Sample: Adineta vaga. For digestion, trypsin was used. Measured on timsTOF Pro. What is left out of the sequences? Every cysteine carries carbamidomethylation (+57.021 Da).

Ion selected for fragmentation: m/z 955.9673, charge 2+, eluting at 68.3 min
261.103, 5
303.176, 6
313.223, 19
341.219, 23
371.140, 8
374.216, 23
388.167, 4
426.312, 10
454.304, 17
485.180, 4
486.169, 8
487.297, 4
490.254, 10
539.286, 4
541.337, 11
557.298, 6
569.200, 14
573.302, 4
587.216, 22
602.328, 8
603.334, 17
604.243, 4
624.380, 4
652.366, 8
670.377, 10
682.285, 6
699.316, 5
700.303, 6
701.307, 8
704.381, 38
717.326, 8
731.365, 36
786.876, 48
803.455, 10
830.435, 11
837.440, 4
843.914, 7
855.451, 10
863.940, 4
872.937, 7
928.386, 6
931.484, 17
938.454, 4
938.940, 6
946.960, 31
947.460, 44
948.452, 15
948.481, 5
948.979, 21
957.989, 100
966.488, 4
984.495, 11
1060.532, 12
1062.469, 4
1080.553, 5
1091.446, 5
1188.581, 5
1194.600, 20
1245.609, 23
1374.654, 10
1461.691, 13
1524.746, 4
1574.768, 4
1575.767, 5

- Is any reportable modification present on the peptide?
  No, none to report.

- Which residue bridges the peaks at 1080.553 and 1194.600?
  A difference of 114.047 is observed; it matches asparagine (N), residue mass 114.043.

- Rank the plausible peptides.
  QCVDTINNYVTLDDLK
How sure: 0.99
Also possible: none

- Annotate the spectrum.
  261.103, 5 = a2
303.176, 6 = ?
313.223, 19 = ?
341.219, 23 = ?
371.140, 8 = b3-NH3
374.216, 23 = ?
388.167, 4 = b3
426.312, 10 = ?
454.304, 17 = ?
485.180, 4 = b4-H2O
486.169, 8 = b4-NH3
487.297, 4 = ?
490.254, 10 = y4
539.286, 4 = ?
541.337, 11 = ?
557.298, 6 = ?
569.200, 14 = ?
573.302, 4 = ?
587.216, 22 = b5-NH3
602.328, 8 = ?
603.334, 17 = y5
604.243, 4 = b5
624.380, 4 = ?
652.366, 8 = ?
670.377, 10 = ?
682.285, 6 = ?
699.316, 5 = b6-H2O
700.303, 6 = b6-NH3
701.307, 8 = ?
704.381, 38 = y6
717.326, 8 = b6
731.365, 36 = ?
786.876, 48 = ?
803.455, 10 = y7
830.435, 11 = ?
837.440, 4 = ?
843.914, 7 = ?
855.451, 10 = ?
863.940, 4 = ?
872.937, 7 = ?
928.386, 6 = b8-NH3
931.484, 17 = ?
938.454, 4 = ?
938.940, 6 = ?
946.960, 31 = p-H2O++
947.460, 44 = p-NH3++
948.452, 15 = ?
948.481, 5 = ?
948.979, 21 = ?
957.989, 100 = ?
966.488, 4 = ?
984.495, 11 = ?
1060.532, 12 = ?
1062.469, 4 = ?
1080.553, 5 = y9
1091.446, 5 = b9-NH3
1188.581, 5 = ?
1194.600, 20 = y10
1245.609, 23 = ?
1374.654, 10 = ?
1461.691, 13 = ?
1524.746, 4 = ?
1574.768, 4 = ?
1575.767, 5 = ?

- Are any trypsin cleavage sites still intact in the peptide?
  Missed cleavages: none.

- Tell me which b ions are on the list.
  b3, b5 and b6.

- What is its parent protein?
  MYND-type domain-containing protein (EDS130_LOCUS17211, A0A814K5D5, Adineta ricciae), residues 120 to 135; it is shared, with other genes numbering 9.